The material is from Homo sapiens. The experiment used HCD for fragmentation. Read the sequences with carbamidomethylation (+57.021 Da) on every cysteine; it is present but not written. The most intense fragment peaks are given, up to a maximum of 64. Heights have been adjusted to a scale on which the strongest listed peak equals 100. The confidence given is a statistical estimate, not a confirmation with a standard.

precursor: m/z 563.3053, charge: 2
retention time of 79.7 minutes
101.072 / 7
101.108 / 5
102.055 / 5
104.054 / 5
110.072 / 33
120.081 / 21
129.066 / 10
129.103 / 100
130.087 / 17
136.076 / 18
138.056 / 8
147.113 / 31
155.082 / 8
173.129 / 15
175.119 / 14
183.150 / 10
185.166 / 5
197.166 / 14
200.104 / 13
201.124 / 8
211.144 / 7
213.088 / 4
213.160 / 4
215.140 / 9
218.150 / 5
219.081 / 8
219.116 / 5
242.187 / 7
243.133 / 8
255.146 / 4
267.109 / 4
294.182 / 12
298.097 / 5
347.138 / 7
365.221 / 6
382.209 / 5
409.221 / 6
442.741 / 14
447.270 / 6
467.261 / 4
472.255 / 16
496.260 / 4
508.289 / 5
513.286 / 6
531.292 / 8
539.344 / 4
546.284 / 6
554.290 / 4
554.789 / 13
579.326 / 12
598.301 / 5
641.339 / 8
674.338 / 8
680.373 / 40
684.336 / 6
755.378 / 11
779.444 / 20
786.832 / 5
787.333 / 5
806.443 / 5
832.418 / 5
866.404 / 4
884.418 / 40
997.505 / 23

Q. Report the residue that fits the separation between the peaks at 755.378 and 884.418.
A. For a gap of 129.040, the match is glutamine (Q) with deamidation, with residue mass 129.043.

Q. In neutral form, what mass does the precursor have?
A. M = (m/z − 1.00728) × 2 = 1124.596 Da.

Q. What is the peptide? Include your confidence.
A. KIQ[Deamidated]ASTMAFK
Assignment confidence: 99%

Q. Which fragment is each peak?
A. a1 (101.108), imm M (104.054), imm F (120.081), y1-18 (129.103), y1-17 (130.087), y1 (147.113), b2 (242.187), y2 (294.182), y3 (365.221), y4 (496.260), p-17^2 (554.789), y6 (684.336), y7 (755.378), b8 (832.418), y8-18 (866.404), y8 (884.418), y9 (997.505)

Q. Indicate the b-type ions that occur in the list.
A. b2 and b8.

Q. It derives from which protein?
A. Transgelin-2 (TAGLN2, P37802), residues 79 to 88.

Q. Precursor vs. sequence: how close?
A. Against the calculated m/z of 563.3023, the error is +5.4 ppm.